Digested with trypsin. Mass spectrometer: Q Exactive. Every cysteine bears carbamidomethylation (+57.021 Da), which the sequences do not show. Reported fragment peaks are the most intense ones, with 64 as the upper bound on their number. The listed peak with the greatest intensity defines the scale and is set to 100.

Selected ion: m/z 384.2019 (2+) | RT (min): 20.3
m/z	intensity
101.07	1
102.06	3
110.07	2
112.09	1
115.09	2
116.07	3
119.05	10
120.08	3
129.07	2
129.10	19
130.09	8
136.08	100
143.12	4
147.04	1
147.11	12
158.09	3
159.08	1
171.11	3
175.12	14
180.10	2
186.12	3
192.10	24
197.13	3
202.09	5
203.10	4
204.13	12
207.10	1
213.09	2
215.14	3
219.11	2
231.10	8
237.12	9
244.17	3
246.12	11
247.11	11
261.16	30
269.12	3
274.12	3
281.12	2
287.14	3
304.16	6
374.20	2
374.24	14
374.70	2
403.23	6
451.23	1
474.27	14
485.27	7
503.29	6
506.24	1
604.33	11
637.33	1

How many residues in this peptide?
7 residues long.

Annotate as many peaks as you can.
[(102.06, "immonium E"), (129.10, "y(1)-H2O"), (130.09, "y(1)-NH3"), (136.08, "immonium Y"), (143.12, "int(IG-CO)"), (147.11, "y(1)"), (171.11, "int(IG)"), (186.12, "y(2)-H2O"), (203.10, "int(TE-CO)"), (204.13, "y(2)"), (213.09, "int(TE-H2O)"), (231.10, "int(TE)"), (237.12, "a(2)"), (247.11, "b(2)-H2O"), (261.16, "y(3)"), (374.24, "y(4)"), (485.27, "y(5)-H2O"), (503.29, "y(5)"), (604.33, "y(6)")]

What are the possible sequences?
1) YTEIGGK - 0.99